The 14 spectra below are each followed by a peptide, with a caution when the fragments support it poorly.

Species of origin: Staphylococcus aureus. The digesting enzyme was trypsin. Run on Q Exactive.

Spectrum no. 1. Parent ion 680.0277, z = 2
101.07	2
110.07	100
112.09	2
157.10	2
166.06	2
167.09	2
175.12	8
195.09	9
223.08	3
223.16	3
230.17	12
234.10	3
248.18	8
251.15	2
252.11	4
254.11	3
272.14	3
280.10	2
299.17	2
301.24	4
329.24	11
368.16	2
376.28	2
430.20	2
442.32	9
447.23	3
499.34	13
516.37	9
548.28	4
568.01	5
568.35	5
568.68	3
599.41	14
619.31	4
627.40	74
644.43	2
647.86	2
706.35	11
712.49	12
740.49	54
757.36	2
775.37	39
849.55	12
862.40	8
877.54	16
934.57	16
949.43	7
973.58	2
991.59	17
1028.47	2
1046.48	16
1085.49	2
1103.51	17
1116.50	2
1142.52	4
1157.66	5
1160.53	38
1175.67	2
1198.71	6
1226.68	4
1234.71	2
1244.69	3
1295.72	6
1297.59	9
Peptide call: none found
Measured neutral mass: 1358.041 Da

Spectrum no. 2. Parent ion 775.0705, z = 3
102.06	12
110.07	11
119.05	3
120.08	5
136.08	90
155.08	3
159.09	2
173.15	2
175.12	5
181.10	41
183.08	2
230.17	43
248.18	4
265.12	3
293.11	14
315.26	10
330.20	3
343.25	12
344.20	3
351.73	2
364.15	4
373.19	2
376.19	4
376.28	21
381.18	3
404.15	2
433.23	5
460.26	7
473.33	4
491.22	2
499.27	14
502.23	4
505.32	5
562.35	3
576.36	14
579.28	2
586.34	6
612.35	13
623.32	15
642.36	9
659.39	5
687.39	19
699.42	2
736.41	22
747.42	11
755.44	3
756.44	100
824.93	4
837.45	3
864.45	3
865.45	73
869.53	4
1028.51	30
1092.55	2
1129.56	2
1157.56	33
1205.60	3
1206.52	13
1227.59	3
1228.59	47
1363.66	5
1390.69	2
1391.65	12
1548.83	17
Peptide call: no peptide assigned
Measured neutral mass: 2322.190 Da

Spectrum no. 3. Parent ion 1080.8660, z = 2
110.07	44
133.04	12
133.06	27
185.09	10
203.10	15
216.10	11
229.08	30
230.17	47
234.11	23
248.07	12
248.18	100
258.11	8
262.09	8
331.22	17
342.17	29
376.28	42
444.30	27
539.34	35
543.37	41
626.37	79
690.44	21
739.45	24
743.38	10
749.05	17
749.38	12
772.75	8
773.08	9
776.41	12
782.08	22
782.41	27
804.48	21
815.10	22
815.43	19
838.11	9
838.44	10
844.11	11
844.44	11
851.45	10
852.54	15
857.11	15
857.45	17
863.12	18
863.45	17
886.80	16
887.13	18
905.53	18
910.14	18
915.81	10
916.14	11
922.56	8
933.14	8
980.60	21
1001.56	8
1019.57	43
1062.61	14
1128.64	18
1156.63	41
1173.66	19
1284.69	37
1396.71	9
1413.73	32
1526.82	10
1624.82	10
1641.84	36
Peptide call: no reliable match
Measured neutral mass: 2159.717 Da

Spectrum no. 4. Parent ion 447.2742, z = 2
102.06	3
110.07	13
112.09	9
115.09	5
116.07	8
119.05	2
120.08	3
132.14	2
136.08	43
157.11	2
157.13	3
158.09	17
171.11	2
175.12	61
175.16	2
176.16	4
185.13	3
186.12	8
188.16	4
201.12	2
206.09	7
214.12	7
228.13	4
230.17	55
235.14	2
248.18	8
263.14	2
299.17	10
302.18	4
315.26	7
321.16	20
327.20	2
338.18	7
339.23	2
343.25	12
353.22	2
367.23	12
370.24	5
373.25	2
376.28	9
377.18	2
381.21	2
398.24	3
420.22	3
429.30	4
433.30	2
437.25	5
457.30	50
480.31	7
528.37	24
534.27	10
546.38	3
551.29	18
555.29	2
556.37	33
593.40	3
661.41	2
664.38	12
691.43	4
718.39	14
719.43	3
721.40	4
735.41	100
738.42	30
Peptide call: no peptide assigned
Measured neutral mass: 892.534 Da

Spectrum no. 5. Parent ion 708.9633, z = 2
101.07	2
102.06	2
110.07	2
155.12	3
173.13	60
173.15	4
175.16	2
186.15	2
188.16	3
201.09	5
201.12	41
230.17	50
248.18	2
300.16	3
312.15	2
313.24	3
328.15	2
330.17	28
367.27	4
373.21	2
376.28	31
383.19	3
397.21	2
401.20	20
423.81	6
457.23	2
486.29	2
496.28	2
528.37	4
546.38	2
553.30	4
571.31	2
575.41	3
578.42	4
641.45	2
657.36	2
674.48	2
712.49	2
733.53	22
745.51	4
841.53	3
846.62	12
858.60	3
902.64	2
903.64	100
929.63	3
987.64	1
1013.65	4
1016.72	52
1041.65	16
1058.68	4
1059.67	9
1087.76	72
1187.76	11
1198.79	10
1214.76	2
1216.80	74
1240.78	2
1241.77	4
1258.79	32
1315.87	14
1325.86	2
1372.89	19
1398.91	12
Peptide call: [Acetyl]-MRQIIK[TMT6plex]K[TMT6plex], 50%
Measured neutral mass: 1415.912 Da
Fragment annotation: [(101.07, "imm(Q)"), (230.17, "intact tag"), (376.28, "y1"), (712.49, "internal QIIK[TMT6plex]"), (733.53, "y2"), (846.62, "y3"), (1013.65, "a6"), (1041.65, "b6"), (1087.76, "y5")]

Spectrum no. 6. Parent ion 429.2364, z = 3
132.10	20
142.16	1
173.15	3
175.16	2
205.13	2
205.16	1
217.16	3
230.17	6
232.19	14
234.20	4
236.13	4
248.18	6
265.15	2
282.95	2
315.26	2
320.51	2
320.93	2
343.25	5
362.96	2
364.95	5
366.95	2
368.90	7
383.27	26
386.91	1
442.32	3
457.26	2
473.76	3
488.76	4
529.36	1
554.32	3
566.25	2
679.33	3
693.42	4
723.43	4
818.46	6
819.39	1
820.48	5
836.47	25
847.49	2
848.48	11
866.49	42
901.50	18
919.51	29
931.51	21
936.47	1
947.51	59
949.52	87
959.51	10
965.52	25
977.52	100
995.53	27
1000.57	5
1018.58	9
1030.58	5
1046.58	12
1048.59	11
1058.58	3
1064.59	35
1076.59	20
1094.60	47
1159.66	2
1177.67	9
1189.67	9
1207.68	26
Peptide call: no confident match
Measured neutral mass: 1284.687 Da

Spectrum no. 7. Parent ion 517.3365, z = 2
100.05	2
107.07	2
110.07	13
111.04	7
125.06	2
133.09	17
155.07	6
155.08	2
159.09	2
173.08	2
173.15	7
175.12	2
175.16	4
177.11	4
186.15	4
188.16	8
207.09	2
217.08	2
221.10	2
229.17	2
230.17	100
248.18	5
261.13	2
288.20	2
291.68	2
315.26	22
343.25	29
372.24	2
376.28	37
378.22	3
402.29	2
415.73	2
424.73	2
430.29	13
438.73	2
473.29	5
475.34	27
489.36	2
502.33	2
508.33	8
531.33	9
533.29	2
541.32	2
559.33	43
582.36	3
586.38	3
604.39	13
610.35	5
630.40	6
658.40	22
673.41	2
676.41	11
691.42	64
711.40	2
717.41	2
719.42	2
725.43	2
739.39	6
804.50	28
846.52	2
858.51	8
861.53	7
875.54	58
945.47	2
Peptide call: unknown
Measured neutral mass: 1032.658 Da

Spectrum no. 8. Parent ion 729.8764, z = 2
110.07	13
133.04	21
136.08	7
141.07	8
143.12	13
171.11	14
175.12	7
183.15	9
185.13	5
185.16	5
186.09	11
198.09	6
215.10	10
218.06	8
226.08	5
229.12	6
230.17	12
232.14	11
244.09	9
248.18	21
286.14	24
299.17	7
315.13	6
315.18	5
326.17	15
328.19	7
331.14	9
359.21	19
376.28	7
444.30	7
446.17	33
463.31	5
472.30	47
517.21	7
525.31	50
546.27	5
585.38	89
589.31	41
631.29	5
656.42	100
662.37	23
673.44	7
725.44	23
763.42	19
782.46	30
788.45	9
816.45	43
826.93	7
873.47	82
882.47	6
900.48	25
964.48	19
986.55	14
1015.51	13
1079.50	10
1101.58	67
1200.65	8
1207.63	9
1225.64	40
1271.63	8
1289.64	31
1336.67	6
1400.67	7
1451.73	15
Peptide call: no peptide assigned
Measured neutral mass: 1457.738 Da

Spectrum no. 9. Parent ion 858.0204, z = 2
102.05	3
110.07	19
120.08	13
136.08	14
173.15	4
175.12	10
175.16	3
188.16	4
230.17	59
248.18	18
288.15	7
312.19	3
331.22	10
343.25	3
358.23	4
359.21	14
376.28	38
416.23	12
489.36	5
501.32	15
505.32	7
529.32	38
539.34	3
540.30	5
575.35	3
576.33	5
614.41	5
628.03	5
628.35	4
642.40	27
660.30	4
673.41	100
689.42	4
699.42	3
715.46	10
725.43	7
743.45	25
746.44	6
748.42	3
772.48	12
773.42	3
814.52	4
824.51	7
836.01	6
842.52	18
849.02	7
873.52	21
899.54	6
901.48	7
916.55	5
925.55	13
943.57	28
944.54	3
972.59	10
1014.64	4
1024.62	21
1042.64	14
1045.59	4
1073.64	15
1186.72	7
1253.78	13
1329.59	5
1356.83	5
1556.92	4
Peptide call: not identified
Measured neutral mass: 1714.026 Da

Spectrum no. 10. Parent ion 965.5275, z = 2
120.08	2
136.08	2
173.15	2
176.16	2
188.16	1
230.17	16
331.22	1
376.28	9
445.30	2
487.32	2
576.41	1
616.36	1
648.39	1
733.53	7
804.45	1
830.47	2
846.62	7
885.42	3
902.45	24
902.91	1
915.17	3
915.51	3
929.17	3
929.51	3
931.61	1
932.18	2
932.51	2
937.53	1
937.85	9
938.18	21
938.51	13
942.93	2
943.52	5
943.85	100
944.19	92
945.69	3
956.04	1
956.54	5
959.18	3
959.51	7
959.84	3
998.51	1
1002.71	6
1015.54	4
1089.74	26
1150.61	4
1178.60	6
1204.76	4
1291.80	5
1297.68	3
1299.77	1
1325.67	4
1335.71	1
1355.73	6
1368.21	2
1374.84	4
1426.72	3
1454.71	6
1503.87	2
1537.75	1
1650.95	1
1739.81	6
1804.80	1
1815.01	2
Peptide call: no peptide assigned
Measured neutral mass: 1929.040 Da

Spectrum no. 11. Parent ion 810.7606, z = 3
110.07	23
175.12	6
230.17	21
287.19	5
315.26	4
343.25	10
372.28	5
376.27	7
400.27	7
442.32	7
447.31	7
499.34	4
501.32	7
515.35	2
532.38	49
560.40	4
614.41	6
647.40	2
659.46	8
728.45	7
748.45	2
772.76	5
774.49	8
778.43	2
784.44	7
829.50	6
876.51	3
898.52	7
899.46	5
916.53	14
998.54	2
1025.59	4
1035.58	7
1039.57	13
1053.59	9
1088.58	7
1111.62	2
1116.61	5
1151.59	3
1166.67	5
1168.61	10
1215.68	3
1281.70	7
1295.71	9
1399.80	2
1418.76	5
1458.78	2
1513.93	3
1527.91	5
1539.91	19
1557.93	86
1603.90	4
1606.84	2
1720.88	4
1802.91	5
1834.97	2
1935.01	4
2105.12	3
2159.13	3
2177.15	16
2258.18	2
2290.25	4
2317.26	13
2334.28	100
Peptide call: unknown
Measured neutral mass: 2429.260 Da

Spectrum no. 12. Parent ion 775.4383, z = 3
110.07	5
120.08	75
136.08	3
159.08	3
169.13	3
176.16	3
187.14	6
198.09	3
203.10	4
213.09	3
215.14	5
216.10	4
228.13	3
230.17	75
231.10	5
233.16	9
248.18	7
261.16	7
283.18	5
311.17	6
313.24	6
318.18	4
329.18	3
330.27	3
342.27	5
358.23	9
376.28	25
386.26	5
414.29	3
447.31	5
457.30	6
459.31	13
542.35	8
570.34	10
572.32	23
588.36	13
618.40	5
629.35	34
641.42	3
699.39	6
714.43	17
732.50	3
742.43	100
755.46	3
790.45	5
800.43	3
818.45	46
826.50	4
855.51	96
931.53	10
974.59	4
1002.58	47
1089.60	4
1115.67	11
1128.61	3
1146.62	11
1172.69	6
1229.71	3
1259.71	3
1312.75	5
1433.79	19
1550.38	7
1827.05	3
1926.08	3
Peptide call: not identified
Measured neutral mass: 2323.293 Da

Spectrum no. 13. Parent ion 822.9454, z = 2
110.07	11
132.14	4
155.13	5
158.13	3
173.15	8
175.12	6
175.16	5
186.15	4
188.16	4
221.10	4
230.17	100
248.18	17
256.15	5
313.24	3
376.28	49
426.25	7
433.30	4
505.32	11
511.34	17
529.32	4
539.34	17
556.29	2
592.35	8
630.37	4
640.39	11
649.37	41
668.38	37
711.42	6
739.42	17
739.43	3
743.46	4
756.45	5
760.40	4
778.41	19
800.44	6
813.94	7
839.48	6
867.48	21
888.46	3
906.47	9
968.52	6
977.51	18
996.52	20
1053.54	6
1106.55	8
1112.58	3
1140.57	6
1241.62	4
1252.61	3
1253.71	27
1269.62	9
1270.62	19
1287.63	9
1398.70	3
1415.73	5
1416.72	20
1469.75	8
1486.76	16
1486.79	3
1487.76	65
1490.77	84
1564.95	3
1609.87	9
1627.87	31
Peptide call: unassigned
Measured neutral mass: 1643.876 Da

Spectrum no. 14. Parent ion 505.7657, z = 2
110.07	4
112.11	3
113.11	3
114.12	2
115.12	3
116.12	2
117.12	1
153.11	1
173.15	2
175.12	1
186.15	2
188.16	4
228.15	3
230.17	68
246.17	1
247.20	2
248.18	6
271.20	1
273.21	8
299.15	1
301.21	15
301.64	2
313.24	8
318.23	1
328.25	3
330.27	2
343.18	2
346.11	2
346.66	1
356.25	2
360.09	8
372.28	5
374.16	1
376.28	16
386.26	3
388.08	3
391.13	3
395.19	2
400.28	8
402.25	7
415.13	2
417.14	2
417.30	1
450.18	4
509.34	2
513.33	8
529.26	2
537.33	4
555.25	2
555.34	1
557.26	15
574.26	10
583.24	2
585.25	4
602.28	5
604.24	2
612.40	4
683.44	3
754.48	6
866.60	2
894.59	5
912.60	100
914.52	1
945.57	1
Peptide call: no peptide assigned
Measured neutral mass: 1009.517 Da